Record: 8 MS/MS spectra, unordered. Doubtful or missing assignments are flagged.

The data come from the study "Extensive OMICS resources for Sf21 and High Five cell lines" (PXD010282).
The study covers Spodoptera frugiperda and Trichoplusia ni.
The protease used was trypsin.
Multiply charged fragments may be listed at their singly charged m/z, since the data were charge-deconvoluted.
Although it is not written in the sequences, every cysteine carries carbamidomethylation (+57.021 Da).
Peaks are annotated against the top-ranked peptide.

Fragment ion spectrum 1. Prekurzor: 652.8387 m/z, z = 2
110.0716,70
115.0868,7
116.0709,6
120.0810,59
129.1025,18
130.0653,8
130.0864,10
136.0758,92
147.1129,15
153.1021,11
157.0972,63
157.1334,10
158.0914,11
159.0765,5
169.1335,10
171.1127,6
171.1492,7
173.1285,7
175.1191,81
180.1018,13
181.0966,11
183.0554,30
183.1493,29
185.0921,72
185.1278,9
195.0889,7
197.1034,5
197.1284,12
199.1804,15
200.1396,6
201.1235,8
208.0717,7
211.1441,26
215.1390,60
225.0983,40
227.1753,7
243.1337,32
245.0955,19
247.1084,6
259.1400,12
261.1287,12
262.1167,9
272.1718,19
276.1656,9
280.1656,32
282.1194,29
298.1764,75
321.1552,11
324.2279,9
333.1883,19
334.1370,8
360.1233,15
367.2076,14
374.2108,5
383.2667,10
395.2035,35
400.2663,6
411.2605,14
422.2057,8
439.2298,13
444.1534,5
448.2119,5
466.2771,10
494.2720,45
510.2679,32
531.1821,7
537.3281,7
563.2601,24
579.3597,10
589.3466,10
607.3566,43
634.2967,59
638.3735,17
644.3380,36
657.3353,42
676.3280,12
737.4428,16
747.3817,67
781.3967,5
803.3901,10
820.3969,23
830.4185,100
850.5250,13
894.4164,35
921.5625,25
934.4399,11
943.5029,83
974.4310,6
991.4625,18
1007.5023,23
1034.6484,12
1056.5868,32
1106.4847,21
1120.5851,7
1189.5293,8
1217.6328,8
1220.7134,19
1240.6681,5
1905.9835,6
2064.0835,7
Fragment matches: 175.1191 y1 +R; 563.2601 y4 +CVE; 634.2967 y5 +A; 747.3817 y6 +L; 894.4164 y7 +M[Oxidation]; 1007.5023 y8 +L; 1120.5851 y9 +L; 1217.6328 y10 +P; 185.0921 b2 +SP; 298.1764 b3 +L; 411.2605 b4 +L; 158.0914 y1-NH3; 830.4185 y7-CH4SO; 943.5029 y8-CH4SO; 1056.5868 y9-CH4SO; 280.1656 b3-H2O; 157.0972 a2; 383.2667 a4; 324.2279 internal PLL; 374.2108 internal LLM[Oxidation]
Ranking: {"SPLLM[Oxidation]LACVER": "50%", "SPILM[Oxidation]LACVER": "50%"}
Leucine and isoleucine cannot be told apart here.

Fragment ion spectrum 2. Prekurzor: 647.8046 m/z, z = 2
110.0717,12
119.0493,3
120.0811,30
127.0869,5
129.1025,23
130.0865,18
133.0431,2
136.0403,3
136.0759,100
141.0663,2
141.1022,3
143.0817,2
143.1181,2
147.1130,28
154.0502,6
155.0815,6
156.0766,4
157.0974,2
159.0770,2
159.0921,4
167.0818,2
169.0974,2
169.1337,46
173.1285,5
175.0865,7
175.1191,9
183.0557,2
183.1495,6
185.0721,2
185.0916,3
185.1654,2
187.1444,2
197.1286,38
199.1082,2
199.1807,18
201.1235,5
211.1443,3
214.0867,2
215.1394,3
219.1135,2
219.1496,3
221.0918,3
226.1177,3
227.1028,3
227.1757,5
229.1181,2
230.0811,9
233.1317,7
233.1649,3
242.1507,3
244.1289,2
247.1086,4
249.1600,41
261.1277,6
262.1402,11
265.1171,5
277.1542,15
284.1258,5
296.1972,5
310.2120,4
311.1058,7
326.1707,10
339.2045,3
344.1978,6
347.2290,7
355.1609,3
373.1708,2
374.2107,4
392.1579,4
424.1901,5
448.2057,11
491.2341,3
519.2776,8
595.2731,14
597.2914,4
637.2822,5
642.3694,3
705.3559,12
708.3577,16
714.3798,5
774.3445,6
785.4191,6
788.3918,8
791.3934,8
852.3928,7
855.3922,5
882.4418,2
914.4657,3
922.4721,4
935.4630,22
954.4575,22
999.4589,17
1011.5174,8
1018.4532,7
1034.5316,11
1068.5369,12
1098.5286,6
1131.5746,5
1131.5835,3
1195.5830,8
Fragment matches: 147.1130 y1 +K; 262.1402 y2 +D; 448.2057 y4 +GE; 595.2731 y5 +F; 708.3577 y6 +L; 855.3922 y7 +M[Oxidation]; 1018.4532 y8 +Y; 277.1542 b2 +YL; 129.1025 y1-H2O; 130.0865 y1-NH3; 244.1289 y2-H2O; 373.1708 y3-H2O; 791.3934 y7-CH4SO; 954.4575 y8-CH4SO; 249.1600 a2; 424.1901 internal LYM[Oxidation]; 120.0811 immonium F; 136.0759 immonium Y
Ranking: {"YLYM[Oxidation]LFGEDK": "99%"}
Molecular formula: C61H87N11O18S | Precursor error: -0.4 ppm | Share of listed intensity explained: 42%

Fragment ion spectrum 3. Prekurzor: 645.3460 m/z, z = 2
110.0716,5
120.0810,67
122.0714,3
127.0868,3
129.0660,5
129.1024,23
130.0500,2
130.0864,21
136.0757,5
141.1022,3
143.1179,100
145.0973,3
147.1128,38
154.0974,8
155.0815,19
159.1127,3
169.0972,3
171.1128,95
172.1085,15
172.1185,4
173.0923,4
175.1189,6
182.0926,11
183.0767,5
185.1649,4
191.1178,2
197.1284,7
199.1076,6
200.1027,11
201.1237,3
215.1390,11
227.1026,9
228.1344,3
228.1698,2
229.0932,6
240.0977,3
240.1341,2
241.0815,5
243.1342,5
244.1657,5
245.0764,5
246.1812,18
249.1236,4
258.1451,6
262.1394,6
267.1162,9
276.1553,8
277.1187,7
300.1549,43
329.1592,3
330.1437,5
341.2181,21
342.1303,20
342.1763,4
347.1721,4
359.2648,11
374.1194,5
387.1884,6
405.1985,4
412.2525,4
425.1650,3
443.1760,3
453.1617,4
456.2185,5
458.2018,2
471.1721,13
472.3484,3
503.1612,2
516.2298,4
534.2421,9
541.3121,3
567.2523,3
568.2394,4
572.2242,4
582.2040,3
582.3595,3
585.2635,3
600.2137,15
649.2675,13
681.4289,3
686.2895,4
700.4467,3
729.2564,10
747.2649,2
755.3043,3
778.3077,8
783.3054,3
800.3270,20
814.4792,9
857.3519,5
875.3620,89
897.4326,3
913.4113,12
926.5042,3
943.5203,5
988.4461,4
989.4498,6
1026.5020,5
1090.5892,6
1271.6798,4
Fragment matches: 147.1128 y1 +K; 246.1812 y2 +V; 359.2648 y3 +I; 472.3484 y4 +I; 814.4792 y7 +NNN; 943.5203 y8 +E; 1090.5892 y9 +F; 200.1027 b2 +QA; 347.1721 b3 +F; 129.1024 y1-H2O; 130.0864 y1-NH3; 228.1698 y2-H2O; 182.0926 b2-H2O; 183.0767 b2-NH3; 329.1592 b3-H2O; 330.1437 b3-NH3; 458.2018 b4-H2O; 686.2895 b6-H2O; 800.3270 b7-H2O; 913.4113 b8-H2O; 1026.5020 b9-H2O; 172.1085 a2; 341.2181 internal NII; 342.1763 internal NNI; 456.2185 internal NNNI; 120.0810 immonium F
Ranking: {"QAFENNNIIVK": "99%"}
Molecular formula: C57H92N16O18 | Precursor error: -0.1 ppm | Share of listed intensity explained: 32%

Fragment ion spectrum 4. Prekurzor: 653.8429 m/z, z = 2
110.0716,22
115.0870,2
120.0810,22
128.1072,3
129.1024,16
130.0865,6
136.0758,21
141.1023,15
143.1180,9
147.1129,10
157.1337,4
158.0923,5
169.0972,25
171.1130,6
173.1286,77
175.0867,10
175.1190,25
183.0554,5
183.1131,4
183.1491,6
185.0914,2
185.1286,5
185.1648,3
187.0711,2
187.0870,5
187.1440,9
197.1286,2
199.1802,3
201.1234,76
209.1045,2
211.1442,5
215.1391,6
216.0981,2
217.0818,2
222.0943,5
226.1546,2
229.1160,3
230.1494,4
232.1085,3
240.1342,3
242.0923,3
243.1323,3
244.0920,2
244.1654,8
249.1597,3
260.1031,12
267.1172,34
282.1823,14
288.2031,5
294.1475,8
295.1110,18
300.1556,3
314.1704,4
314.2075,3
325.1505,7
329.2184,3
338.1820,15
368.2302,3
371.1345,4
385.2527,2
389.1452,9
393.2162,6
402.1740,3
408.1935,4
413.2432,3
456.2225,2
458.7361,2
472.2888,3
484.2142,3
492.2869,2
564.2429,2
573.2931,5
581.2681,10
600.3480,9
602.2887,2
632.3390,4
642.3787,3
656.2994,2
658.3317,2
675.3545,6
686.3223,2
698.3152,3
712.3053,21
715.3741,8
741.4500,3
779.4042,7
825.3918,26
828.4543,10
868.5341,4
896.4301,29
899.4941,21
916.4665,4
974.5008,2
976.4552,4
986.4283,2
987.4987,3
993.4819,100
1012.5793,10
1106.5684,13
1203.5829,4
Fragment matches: 175.1190 y1 +R; 288.2031 y2 +L; 385.2527 y3 +P; 472.2888 y4 +S; 600.3480 y5 +Q; 715.3741 y6 +D; 828.4543 y7 +L; 899.4941 y8 +A; 1012.5793 y9 +I; 295.1110 b2 +MY; 408.1935 b3 +I; 158.0923 y1-NH3; 368.2302 y3-NH3; 267.1172 a2; 136.0758 immonium Y
Ranking: {"MYIALDQSPLR": "99%"}
Molecular formula: C58H95N15O17S | Precursor error: -3.0 ppm | Share of listed intensity explained: 19%

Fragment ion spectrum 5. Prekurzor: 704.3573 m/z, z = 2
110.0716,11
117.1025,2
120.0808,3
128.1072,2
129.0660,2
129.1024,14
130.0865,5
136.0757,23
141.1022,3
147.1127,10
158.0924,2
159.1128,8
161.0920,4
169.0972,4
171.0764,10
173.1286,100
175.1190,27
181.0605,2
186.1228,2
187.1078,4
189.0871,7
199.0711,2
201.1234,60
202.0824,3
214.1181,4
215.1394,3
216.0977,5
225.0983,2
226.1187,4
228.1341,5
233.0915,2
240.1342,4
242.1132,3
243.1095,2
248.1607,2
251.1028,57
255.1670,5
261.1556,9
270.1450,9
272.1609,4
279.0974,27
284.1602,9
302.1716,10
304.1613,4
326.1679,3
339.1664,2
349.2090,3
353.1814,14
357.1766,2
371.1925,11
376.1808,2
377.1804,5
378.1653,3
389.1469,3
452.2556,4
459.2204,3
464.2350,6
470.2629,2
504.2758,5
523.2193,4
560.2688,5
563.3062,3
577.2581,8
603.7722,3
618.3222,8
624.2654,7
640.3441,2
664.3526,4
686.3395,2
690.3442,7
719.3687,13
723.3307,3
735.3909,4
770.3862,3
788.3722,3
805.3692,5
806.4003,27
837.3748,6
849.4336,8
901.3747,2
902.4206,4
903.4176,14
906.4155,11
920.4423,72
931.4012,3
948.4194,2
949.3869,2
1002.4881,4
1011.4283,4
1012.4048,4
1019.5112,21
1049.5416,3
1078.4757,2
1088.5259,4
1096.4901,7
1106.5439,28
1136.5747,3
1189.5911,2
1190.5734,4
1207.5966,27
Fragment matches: 175.1190 y1 +R; 304.1613 y2 +E; 504.2758 y4 +SL; 618.3222 y5 +N; 719.3687 y6 +T; 806.4003 y7 +S; 920.4423 y8 +N; 1019.5112 y9 +V; 1106.5439 y10 +S; 1207.5966 y11 +T; 201.1234 b2 +SL; 302.1716 b3 +T; 158.0924 y1-NH3; 903.4176 y8-NH3; 1002.4881 y9-NH3; 1088.5259 y10-H2O; 1189.5911 y11-H2O; 1190.5734 y11-NH3; 284.1602 b3-H2O; 371.1925 b4-H2O; 470.2629 b5-H2O; 173.1286 a2; 159.1128 internal SV-CO; 161.0920 internal TS-CO; 169.0972 internal SV-H2O; 171.0764 internal TS-H2O; 186.1228 internal VN-CO; 187.1078 internal SV; 189.0871 internal TS; 202.0824 internal NS; 214.1181 internal VN; 215.1394 internal LT; 216.0977 internal TN
Ranking: {"SLTSVNSTNSLER": "99%"}
Molecular formula: C56H98N18O24 | Precursor error: -0.1 ppm | Share of listed intensity explained: 57% | Organism: Spodoptera frugiperda

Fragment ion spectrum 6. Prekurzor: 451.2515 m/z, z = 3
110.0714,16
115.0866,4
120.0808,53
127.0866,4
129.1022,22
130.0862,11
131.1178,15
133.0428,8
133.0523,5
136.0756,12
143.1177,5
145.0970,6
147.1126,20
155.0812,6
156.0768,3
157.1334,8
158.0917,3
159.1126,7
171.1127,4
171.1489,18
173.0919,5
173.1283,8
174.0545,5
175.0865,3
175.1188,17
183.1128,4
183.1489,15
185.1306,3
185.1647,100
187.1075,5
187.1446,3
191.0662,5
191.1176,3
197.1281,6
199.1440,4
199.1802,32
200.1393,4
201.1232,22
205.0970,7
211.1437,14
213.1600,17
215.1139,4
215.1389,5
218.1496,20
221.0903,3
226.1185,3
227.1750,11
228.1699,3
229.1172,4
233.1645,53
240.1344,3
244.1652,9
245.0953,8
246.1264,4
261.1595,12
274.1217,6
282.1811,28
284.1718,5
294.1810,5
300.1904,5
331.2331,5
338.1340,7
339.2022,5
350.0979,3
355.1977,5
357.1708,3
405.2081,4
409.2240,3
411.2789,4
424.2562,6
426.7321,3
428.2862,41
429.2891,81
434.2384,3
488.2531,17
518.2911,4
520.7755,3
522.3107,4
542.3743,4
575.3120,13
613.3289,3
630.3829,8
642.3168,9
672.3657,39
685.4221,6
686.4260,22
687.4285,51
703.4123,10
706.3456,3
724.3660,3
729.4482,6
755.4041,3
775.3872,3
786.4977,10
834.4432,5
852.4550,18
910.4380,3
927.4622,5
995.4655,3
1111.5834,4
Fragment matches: 147.1126 y1 +K; 284.1718 y2 +H; 642.3168 y5 +TQE; 755.4041 y6 +L; 852.4550 y7 +P; 426.7321 y7++; 227.1750 b2 +LL; 129.1022 y1-H2O; 130.0862 y1-NH3; 834.4432 y7-H2O; 995.4655 y8-NH3; 199.1802 a2; 110.0714 immonium H; 133.0428 immonium C(cam)
Ranking: {"LLLCPLTQEHK": "90%"}
Molecular formula: C60H102N16O17S | Precursor error: -0.2 ppm | Share of listed intensity explained: 15%

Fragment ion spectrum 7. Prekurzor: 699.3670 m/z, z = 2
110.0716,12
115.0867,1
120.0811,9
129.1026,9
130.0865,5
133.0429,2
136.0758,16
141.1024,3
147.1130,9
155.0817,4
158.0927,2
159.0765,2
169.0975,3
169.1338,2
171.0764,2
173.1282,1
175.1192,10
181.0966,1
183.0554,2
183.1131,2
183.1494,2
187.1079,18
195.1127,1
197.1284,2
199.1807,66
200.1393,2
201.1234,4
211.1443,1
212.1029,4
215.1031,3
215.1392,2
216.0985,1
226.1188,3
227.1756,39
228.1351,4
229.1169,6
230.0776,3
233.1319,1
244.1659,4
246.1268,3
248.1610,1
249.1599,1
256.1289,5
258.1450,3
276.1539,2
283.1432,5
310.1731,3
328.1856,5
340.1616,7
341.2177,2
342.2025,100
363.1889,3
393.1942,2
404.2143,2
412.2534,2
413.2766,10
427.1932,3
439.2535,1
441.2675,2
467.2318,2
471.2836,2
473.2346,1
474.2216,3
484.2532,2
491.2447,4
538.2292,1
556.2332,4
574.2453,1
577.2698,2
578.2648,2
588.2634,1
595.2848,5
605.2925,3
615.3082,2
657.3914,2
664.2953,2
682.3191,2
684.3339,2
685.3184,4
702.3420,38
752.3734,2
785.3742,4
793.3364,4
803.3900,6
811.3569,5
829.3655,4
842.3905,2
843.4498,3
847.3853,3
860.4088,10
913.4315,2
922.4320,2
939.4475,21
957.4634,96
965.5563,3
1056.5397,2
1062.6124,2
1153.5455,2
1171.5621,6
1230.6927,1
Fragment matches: 147.1130 y1 +K; 276.1539 y2 +E; 363.1889 y3 +S; 491.2447 y4 +Q; 605.2925 y5 +N; 702.3420 y6 +P; 803.3900 y7 +T; 860.4088 y8 +G; 957.4634 y9 +P; 1056.5397 y10 +V; 1171.5621 y11 +D; 227.1756 b2 +LI; 342.2025 b3 +D; 441.2675 b4 +V; 129.1026 y1-H2O; 130.0865 y1-NH3; 258.1450 y2-H2O; 473.2346 y4-H2O; 474.2216 y4-NH3; 588.2634 y5-NH3; 684.3339 y6-H2O; 685.3184 y6-NH3; 785.3742 y7-H2O; 393.1942 y7-H2O++; 842.3905 y8-H2O; 939.4475 y9-H2O; 1153.5455 y11-H2O; 577.2698 y11-H2O++; 199.1807 a2; 413.2766 a4; 155.0817 internal PG; 159.0765 internal GT; 169.1338 internal VP-CO; 187.1079 internal DV-CO; 197.1284 internal VP; 201.1234 internal ID-CO; 212.1029 internal PN; 215.1031 internal DV; 216.0985 internal QS; 229.1169 internal ID; 256.1289 internal PGT; 328.1856 internal IDV; 340.1616 internal PNQ; 427.1932 internal PNQS; 556.2332 internal PNQSE; 595.2848 internal PGTPNQ
Ranking: {"LIDVPGTPNQSEK": "99%"}
Molecular formula: C60H100N16O22 | Precursor error: -0.3 ppm | Share of listed intensity explained: 77%

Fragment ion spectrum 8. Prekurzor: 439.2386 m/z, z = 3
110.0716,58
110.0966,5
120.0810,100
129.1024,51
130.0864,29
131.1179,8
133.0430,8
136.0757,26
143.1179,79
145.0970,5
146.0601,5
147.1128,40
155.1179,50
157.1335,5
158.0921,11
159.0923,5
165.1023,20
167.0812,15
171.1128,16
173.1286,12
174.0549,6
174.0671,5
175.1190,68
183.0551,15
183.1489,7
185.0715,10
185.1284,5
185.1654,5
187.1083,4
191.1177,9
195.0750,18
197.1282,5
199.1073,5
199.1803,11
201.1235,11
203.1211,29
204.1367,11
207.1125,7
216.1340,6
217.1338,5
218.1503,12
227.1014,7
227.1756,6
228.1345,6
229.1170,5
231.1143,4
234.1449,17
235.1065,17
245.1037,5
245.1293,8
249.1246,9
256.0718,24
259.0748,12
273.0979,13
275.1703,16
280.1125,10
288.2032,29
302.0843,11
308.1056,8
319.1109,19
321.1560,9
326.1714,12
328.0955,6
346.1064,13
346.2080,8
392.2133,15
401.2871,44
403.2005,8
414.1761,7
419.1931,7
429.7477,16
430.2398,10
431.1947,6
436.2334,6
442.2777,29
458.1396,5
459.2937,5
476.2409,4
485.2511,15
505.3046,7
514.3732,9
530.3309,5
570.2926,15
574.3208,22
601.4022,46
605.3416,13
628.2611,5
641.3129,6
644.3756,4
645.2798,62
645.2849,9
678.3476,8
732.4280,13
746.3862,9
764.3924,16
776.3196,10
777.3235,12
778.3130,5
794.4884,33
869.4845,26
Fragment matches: 147.1128 y1 +K; 234.1449 y2 +S; 392.2133 y4 +SA; 732.4280 y7 +NLL; 869.4845 y8 +H; 171.1128 b2 +AV; 129.1024 y1-H2O; 130.0864 y1-NH3; 216.1340 y2-H2O; 143.1179 a2; 414.1761 internal FEH; 110.0716 immonium H; 120.0810 immonium F
Ranking: {"AVFEHNLLSASK": "99%"}
Molecular formula: C59H94N16O18 | Precursor error: +0.6 ppm | Share of listed intensity explained: 29%